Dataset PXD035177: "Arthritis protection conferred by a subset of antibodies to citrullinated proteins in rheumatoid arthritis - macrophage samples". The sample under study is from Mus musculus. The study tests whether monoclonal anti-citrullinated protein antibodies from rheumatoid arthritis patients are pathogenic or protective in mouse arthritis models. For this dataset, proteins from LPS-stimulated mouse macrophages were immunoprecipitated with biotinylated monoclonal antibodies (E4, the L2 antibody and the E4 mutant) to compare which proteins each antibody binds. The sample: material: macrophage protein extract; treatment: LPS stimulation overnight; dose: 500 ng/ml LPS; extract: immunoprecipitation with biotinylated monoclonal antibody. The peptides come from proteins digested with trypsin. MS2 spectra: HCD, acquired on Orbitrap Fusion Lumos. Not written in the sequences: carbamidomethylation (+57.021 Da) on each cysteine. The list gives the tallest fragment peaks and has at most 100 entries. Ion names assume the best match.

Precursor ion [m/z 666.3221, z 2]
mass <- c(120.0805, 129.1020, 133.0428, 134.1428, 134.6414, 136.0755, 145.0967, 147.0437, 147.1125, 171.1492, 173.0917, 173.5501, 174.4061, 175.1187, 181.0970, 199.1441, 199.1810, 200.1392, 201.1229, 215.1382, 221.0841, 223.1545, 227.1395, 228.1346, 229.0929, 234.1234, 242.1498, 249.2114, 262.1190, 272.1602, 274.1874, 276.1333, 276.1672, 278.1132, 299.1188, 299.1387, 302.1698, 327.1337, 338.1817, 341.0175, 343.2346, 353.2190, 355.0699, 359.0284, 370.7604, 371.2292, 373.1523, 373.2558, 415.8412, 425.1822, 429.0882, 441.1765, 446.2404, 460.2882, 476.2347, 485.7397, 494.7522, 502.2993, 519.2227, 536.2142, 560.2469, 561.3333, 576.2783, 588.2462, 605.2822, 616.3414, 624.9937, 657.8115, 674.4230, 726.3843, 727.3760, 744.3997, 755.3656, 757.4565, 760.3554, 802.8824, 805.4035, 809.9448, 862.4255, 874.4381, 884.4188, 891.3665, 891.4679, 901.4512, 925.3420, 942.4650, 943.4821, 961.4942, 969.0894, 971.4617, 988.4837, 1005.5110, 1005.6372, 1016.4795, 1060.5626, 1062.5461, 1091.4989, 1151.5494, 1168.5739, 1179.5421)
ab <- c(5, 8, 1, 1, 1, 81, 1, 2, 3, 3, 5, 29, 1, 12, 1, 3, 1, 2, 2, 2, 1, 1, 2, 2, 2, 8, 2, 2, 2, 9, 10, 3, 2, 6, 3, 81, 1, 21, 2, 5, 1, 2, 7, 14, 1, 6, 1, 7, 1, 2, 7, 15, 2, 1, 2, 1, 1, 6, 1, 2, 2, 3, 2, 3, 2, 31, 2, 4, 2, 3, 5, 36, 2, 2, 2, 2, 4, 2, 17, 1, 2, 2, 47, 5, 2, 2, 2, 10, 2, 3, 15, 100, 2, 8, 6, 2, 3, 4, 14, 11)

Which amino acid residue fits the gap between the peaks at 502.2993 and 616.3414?
Peak-to-peak difference 114.0421; matches asparagine (N), residue mass 114.0429.

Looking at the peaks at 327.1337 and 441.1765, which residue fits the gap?
They sit 114.0428 apart, and that matches asparagine (N) (residue mass 114.0429).

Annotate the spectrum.
y1+ +R 175.12 | y2+ +V 274.19 | y3+ +V 373.26 | y4+ +E 502.30 | y5+ +N 616.34 | y6+ +Q 744.40 | y7+ +F 891.47 | y7++ 446.24 | y8+ +N 1005.51 | y9+ +Y 1168.57 | b2+ +YY 327.13 | b3+ +N 441.18 | b4+ +F 588.25 | y6-H2O+ 726.38 | y6-NH3+ 727.38 | y7-NH3+ 874.44 | y8-NH3+ 988.48 | y9-NH3+ 1151.55 | y9-NH3++ 576.28 | a2+ 299.14 | a4+ 560.25 | precursor-NH3++ 657.81 | internal VV-CO 171.15 | internal VV 199.14 | internal NF-CO 234.12 | internal NF 262.12 | internal FQ 276.13 | internal YN 278.11 | internal YNF 425.18 | internal FQNE 519.22 | imm F 120.08 | imm Y 136.08

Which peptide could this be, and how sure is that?
1. YYNFQNEVVR	confident